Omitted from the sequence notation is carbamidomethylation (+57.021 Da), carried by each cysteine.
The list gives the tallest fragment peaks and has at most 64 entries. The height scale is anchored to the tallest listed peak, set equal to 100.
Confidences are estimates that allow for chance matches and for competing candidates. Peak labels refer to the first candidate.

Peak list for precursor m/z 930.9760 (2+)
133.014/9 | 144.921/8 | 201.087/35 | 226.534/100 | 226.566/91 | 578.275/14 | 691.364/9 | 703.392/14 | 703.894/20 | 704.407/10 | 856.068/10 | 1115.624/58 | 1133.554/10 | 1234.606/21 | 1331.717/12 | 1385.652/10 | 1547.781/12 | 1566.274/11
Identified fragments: 578.275 [y6], 691.364 [y7 +L], 1115.624 [y11], 1331.717 [y13 +SE], 1547.781 [y15 +SE], 201.087 [b2 +EA]
Assignment: EAISESEPTLLLSASADK
Estimated probability: 90%
PTMs: none
Share of listed intensity explained: 31%
Cleavages seen: 6 of 17
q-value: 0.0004
Protein: Pre-mRNA-processing factor 19 (FOMPIDRAFT_1157582, S8EJI4)
Observed mass: 1859.937 Da
Order not fixed by the main ion series: E1-A2, S4-E5, S6-E7, P8-L11, S13-K18

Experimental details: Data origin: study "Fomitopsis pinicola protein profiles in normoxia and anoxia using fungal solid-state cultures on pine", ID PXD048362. Organism of origin: Fomitopsis pinicola. Protease: trypsin. Measured on Orbitrap Exploris 480.